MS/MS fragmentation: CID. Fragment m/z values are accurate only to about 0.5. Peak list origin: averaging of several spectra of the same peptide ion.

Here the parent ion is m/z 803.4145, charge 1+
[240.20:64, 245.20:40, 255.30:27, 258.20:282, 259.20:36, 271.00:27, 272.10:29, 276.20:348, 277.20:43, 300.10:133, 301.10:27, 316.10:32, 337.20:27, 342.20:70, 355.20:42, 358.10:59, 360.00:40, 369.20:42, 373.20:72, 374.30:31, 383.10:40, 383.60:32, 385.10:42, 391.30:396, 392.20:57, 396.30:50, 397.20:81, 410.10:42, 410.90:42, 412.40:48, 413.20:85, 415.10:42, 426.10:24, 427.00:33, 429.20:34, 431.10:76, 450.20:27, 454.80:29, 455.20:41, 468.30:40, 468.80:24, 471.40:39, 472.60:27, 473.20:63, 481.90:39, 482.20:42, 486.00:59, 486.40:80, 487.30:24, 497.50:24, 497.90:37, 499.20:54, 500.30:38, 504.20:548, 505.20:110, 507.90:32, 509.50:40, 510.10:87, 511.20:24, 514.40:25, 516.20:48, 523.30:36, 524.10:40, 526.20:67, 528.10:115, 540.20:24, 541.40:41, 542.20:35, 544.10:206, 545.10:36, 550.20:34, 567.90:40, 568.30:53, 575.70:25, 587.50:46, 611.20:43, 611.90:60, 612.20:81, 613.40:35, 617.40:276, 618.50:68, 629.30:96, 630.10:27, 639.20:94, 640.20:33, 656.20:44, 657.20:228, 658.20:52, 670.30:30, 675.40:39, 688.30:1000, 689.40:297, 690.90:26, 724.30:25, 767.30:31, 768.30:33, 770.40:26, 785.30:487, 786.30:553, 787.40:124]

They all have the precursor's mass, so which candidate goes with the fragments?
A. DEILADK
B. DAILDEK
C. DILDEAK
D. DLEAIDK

Answer: B
The b and y ions that match come to 6 for A, 9 for B, 4 for C and 6 for D.

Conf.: 99%
Peak identities:
276.20	y2
300.10	b3
391.30	y3
392.20	y3 isotope
413.20	b4
504.20	y4
505.20	y4 isotope
510.10	b5-H2O
511.20	b5-H2O isotope
528.10	b5
617.40	y5
618.50	y5 isotope
629.30	a6
639.20	b6-H2O
640.20	b6-H2O isotope
657.20	b6
658.20	b6 isotope
688.30	y6
689.40	y6 isotope
785.30	precursor-H2O
786.30	precursor-NH3